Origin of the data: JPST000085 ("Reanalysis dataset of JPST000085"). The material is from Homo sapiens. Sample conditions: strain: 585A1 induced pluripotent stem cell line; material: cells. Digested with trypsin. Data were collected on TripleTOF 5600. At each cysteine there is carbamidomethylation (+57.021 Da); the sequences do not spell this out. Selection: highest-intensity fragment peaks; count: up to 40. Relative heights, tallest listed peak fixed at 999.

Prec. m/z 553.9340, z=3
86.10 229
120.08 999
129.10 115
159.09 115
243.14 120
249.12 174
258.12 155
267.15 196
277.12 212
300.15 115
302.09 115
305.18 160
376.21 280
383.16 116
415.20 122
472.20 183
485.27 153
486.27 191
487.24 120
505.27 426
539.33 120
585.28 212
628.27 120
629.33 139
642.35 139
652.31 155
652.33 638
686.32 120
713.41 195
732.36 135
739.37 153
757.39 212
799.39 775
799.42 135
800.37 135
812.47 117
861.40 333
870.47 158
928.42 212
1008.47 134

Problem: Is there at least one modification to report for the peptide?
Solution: Negative.

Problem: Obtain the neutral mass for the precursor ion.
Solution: 1658.780 Da, from (m/z − 1.00728) × 3.

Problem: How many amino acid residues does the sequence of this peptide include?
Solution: Its length is 15 residues.

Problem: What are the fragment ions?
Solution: imm(F) = 120.08 | y7 = 799.39 | y6 = 652.33 | y5 = 505.27 | b8 = 861.40 | y4 = 376.21 | imm(L/I) = 86.10 | b6 = 585.28 | y8 = 928.42 | y3 = 305.18 | b7 = 732.36 | b9 = 1008.47 | y5-H2O = 487.24 | b3 = 300.15

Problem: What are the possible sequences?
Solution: LADDLGFEFFEASAK (0.99)

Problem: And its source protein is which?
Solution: Ras-related protein Rab-3D (RAB3D, O95716), residues 153 to 167.